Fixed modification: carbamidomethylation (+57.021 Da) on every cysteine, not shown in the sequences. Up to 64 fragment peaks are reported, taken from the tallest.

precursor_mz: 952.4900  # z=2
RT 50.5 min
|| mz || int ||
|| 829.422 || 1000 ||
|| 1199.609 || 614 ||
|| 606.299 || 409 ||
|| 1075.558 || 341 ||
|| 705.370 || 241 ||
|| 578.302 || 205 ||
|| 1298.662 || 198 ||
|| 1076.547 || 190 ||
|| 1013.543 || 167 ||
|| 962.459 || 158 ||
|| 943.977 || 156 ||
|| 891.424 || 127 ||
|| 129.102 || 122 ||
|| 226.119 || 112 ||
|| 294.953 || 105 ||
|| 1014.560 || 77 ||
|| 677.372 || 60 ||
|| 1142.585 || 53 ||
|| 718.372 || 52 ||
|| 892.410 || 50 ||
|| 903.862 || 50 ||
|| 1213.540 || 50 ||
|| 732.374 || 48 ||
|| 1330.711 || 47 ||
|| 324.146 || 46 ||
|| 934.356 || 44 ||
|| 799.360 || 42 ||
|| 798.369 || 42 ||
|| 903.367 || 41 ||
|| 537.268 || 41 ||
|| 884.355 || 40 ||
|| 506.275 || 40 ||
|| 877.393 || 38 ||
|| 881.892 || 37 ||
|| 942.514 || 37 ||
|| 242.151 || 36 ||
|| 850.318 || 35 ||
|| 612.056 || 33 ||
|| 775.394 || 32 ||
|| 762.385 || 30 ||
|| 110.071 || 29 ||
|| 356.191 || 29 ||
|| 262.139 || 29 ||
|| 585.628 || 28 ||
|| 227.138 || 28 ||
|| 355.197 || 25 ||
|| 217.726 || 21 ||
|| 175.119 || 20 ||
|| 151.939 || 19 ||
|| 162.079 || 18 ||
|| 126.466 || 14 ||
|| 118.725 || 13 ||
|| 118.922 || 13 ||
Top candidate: (+42.01)-ALQNHVGEALPPEMVTR
Conf.: 0.99
Formula: C82H134N24O26S
Calculated mass: 1902.9622 Da
Error: +1.7 ppm
From protein: MTOR-associated protein MEAK7 (MEAK7, Q6P9B6)
Location: 49-65
Taxon: Homo sapiens
Precursor neutral mass: 1902.965 Da
Order not fixed by the main ion series: A1-L2, P12-E13, M14-T16
Peak identities: immonium H (110.071); y1 (175.119); b2 (227.138); LQ internal (242.151); b3 (355.197); LQN internal (356.191); y4 (506.275); b11-NH3^2 (578.302); b5 (606.299); a6 (677.372); b6 (705.370); y13^2 (718.372); y6 (732.374); b7 (762.385); y14^2 (775.394); y7 (829.422); b8 (891.424); y8 (942.514); precursor-NH3^2 (943.977); b9 (962.459); y9 (1013.543); b10 (1075.558); y10 (1142.585); y11 (1199.609); y12 (1298.662)

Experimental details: Organism: Homo sapiens. Proteolysis was carried out with trypsin. For these spectra the fragmentation method was HCD.